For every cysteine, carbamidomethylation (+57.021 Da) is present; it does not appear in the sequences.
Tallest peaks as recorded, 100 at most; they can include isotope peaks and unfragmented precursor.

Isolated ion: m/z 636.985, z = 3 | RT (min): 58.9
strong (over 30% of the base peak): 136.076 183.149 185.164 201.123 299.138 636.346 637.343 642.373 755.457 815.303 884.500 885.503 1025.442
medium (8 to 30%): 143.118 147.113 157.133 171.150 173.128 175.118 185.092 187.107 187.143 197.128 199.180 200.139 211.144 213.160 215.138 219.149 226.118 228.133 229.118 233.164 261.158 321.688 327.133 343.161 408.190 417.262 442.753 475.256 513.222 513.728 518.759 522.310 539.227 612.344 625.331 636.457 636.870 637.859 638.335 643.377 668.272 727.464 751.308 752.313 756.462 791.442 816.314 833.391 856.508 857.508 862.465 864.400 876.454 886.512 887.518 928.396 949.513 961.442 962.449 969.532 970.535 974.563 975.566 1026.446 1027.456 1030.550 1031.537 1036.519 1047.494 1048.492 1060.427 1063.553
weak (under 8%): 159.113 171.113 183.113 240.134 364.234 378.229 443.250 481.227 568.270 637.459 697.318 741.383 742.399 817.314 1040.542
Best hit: FLRPQLEPIM(ox)EMCTK, probability 0.98
Intensity explained: 39%; Order taken from the database: F1-L2, P4-Q5, C13-T14
Annotated peaks: 147.113 y1, 233.164 a2, 261.158 b2, 321.688 b5^2+, 378.229 b6^2+, 408.190 y3, 417.262 b3, 442.753 b7^2+, 443.250 b7^2+ M+1, 481.227 y8-CH4SO^2+, 513.222 y8^2+, 513.728 y8^2+ M+1, 539.227 y4, 612.344 b10-H2O^2+, 642.373 b5, 643.377 b5 M+1, 668.272 y5, 727.464 a6, 751.308 y6-CH4SO, 752.313 y6-CH4SO M+1, 755.457 b6, 756.462 b6 M+1, 815.303 y6, 856.508 a7, 857.508 a7 M+1, 864.400 y7-CH4SO, 884.500 b7, 885.503 b7 M+1, 886.512 b7 M+2, 887.518 b7 M+3, 928.396 y7, 961.442 y8-CH4SO, 962.449 y8-CH4SO M+1, 1025.442 y8, 1026.446 y8 M+1, 1027.456 y8 M+2

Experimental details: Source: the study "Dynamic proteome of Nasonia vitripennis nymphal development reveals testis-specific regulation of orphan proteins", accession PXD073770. The sample comes from Nasonia vitripennis. Protease for the digest: trypsin. Measurements were performed with Q Exactive HF as the instrument.